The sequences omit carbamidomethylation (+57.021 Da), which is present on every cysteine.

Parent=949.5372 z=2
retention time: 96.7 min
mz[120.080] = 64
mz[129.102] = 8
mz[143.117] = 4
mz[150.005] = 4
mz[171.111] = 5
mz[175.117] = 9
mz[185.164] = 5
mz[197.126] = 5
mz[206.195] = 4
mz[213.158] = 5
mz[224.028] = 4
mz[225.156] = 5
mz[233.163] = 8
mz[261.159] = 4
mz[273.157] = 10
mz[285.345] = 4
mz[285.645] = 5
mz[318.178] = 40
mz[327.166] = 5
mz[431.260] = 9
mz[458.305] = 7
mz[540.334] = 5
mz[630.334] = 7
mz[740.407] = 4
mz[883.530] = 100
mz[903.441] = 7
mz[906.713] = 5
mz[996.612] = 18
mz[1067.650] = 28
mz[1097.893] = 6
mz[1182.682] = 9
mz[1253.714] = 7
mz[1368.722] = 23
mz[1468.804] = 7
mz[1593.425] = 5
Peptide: GLFLVDADALPQTVAVIR, probability 0.99
PTMs: none
Monoisotopic mass: 1897.0673 Da
Bonds covered: 11 of 17
Protein match: Glycine dehydrogenase (decarboxylating) (gcvP, Q9AK84)
Position in protein: 173-190
Protein's organism: Streptomyces coelicolor
Precursor neutral mass: 1897.060 Da
Interpreted peaks:
* 175.12 = y1
* 458.31 = y4
* 883.53 = y8
* 996.61 = y9
* 1067.65 = y10
* 1182.68 = y11
* 1253.71 = y12
* 1368.72 = y13
* 171.11 = b2
* 318.18 = b3
* 431.26 = b4
* 143.12 = a2
* 185.16 = internal LV-CO
* 213.16 = internal LV
* 233.16 = internal LF-CO
* 261.16 = internal LF
* 327.17 = internal PQT
* 120.08 = immonium F

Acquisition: The sample material stems from Streptomyces coelicolor A3(2). Experimental condition: strain: A3(2); material: 70S ribosome fraction; genotype: wild type; treatment: untreated. Enzyme used for proteolysis: trypsin. Fragmentation: HCD; instrument: Q Exactive.